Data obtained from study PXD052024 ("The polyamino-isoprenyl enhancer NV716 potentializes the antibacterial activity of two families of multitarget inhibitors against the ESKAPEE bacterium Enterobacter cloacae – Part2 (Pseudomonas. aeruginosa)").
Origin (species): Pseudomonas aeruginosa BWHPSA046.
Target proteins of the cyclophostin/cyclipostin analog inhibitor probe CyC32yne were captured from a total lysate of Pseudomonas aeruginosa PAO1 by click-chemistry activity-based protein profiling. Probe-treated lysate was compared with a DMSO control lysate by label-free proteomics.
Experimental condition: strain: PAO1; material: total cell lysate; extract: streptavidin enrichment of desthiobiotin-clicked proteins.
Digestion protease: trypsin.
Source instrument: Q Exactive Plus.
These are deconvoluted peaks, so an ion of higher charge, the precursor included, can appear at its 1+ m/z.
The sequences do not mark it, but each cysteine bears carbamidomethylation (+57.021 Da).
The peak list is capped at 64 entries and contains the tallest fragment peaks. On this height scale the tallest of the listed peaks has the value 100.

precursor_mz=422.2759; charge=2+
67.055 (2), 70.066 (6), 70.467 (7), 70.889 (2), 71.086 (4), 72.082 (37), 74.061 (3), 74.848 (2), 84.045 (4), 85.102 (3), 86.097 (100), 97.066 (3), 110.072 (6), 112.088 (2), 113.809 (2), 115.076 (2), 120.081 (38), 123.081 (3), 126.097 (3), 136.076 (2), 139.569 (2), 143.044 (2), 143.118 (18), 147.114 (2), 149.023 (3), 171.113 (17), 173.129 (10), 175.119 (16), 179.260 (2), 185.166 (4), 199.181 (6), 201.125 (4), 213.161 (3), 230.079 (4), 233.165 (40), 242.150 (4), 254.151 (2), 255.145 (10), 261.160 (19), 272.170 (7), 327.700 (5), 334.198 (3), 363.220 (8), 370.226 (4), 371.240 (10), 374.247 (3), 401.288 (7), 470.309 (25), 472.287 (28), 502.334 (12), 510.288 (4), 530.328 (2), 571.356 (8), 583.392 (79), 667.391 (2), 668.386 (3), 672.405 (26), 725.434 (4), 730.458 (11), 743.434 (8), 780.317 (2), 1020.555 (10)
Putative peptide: LFLVVPR
Posterior probability: 99%
Other contenders: -
Elemental formula: C42H70N10O8 | Theoretical neutral mass: 842.5378 Da | Matched intensity: 61% | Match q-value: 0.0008 | Source protein: Phosphoribosylformylglycinamidine synthase (purL, Q9HXN2) | Protein's organism: Pseudomonas aeruginosa | Measured neutral mass: 842.537 Da | Order taken from the database: none
Marked peaks:
67.055 2 unknown
70.066 6 immonium P
70.467 7 unknown
70.889 2 unknown
71.086 4 unknown
72.082 37 immonium V
74.061 3 unknown
74.848 2 unknown
84.045 4 unknown
85.102 3 unknown
86.097 100 immonium L/I
97.066 3 unknown
110.072 6 unknown
112.088 2 immonium R-NH3
113.809 2 unknown
115.076 2 unknown
120.081 38 immonium F
123.081 3 unknown
126.097 3 unknown
136.076 2 unknown
139.569 2 unknown
143.044 2 unknown
143.118 18 unknown
147.114 2 unknown
149.023 3 unknown
171.113 17 unknown
173.129 10 unknown
175.119 16 y1
179.260 2 unknown
185.166 4 int LV-CO
199.181 6 unknown
201.125 4 unknown
213.161 3 int LV
230.079 4 unknown
233.165 40 a2
242.150 4 unknown
254.151 2 unknown
255.145 10 y2-NH3
261.160 19 b2
272.170 7 y2
327.700 5 unknown
334.198 3 unknown
363.220 8 unknown
370.226 4 unknown
371.240 10 y3
374.247 3 b3
401.288 7 unknown
470.309 25 y4
472.287 28 unknown
502.334 12 unknown
510.288 4 unknown
530.328 2 unknown
571.356 8 unknown
583.392 79 y5
667.391 2 unknown
668.386 3 unknown
672.405 26 unknown
725.434 4 unknown
730.458 11 y6
743.434 8 unknown
780.317 2 unknown
1020.555 10 unknown